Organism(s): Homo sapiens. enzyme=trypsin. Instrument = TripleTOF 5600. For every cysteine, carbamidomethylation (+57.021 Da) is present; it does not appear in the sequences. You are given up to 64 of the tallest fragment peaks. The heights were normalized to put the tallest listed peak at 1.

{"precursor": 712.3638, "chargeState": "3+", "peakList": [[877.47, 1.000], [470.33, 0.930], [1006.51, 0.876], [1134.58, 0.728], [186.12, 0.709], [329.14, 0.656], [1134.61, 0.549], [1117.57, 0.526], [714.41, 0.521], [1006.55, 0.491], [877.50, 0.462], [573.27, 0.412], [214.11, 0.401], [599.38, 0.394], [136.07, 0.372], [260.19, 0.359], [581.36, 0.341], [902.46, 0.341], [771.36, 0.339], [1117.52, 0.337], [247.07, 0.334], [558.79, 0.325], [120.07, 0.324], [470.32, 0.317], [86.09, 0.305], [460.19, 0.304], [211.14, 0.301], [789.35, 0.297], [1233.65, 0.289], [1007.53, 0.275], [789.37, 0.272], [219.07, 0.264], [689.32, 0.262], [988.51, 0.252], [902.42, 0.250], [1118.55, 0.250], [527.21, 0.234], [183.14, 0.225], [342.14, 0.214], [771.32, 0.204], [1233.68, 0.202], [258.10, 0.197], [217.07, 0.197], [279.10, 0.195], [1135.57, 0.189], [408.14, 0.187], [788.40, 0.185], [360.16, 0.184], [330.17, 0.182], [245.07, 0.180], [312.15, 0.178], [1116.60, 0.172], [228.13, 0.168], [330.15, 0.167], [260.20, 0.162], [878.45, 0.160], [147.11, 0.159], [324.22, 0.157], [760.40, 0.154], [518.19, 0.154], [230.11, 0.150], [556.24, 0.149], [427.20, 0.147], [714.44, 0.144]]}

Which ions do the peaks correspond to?
y2+: 260.20
b3+: 329.14
internal LSE: 330.17
internal DML: 360.16
b4+: 460.19
y4+: 470.33
b5-NH3+: 556.24
y9-H2O++: 558.79
b5+: 573.27
y5-H2O+: 581.36
y5+: 599.38
y6+: 714.41
b7-H2O+: 771.32
b7+: 789.35
y7+: 877.47
b8+: 902.42
y8-H2O+: 988.51
y8+: 1006.51
y9-NH3+: 1117.52
y9+: 1134.58
y10+: 1233.65

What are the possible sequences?
NVDMLSELVQEYDEPILK, almost certain

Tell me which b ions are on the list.
b3, b4, b5, b7 and b8.

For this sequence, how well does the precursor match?
The calculated m/z is 712.3574, so the error is +9.0 ppm.

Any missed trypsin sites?
None.